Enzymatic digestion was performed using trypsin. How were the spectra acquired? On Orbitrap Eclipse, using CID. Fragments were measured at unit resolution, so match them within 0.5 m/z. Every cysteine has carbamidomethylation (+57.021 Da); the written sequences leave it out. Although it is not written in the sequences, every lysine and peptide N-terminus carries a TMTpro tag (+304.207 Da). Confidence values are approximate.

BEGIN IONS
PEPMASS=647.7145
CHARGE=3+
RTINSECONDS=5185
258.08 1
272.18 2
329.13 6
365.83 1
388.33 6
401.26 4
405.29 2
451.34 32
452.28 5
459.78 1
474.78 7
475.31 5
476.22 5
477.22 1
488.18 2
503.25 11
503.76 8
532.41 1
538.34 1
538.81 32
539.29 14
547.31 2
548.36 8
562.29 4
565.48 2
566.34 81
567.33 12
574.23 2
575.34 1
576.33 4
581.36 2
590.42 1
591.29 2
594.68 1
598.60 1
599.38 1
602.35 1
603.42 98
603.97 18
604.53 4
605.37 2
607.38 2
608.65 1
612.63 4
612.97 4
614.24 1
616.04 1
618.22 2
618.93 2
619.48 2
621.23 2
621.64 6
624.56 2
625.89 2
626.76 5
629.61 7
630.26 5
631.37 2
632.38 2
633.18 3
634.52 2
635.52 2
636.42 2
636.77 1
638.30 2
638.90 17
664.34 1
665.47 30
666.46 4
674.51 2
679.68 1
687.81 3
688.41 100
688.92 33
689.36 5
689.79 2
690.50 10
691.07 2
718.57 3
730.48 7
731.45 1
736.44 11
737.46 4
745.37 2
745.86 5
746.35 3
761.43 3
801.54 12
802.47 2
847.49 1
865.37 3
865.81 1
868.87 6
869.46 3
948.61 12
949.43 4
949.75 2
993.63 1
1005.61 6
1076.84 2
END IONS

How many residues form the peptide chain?
14 residues.

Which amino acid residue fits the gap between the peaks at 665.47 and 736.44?
The separation is 70.97, consistent with alanine (A) at residue mass 71.04.

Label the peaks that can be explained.
451.34 → y1
566.34 → y2
665.47 → y3
736.44 → y4
730.48 → b5
801.54 → b6
948.61 → b7
474.78 → b7^2
1005.61 → b8
503.25 → b8^2
538.81 → b9^2
603.42 → b10^2
638.90 → b11^2
688.41 → b12^2
548.36 → y2-H2O
452.28 → y1 13C
567.33 → y2 13C
666.46 → y3 13C
731.45 → b5 13C
737.46 → y4 13C
802.47 → b6 13C
949.43 → b7 13C

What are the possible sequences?
GGLVVAFGAEAVDK - 0.99

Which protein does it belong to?
Probable cytosol aminopeptidase (pepA, A0A291Q6F0), residues 31 to 44.

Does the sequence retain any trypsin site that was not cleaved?
There are none.

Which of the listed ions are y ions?
y1, y2, y3 and y4.

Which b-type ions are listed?
b5, b6, b7, b8, b9, b10, b11 and b12.